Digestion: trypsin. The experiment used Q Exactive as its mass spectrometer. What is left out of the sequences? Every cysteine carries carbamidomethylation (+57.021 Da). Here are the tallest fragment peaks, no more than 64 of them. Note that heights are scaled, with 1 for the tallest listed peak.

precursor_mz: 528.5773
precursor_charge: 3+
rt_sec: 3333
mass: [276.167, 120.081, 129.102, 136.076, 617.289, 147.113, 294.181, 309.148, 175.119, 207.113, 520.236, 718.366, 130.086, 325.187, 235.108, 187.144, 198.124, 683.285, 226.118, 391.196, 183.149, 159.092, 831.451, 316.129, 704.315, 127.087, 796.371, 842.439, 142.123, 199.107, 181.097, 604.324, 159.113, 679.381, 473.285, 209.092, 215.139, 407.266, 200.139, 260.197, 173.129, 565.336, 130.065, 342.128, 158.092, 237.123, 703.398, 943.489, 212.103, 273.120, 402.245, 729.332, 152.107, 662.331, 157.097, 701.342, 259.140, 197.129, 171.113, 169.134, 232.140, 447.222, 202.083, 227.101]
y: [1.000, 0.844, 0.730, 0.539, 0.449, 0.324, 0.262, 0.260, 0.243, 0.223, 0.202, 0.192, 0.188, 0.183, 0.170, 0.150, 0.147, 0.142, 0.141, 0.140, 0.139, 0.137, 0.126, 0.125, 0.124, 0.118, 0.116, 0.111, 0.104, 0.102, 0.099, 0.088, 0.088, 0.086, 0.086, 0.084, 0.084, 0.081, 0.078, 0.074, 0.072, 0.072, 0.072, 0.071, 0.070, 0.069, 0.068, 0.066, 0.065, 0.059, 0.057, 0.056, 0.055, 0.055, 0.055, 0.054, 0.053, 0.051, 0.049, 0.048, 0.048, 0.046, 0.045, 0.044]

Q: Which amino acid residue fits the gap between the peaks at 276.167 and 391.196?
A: That is a gap of 115.029, so it matches aspartate (D) (residue mass 115.027).

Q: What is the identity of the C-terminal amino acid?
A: The residue is arginine (R).

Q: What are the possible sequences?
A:
* AKWEMSFSPEDTR | 99%

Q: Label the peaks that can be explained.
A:
120.081 imm(F)
158.092 y_1-NH3+
159.092 imm(W)
175.119 y_1+
200.139 b_2+
259.140 y_2-NH3+
276.167 y_2+
309.148 y_5++
342.128 internal PED
391.196 y_3+
520.236 y_4+
617.289 y_5+
704.315 y_6+

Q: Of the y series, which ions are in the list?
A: y1, y2, y3, y4, y5 and y6.

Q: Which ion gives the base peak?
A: The ion at m/z 276.167 is y_2+, corresponding to the last 2 residues (TR), charge 1+.

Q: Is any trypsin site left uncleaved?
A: The peptide has 1, after K2.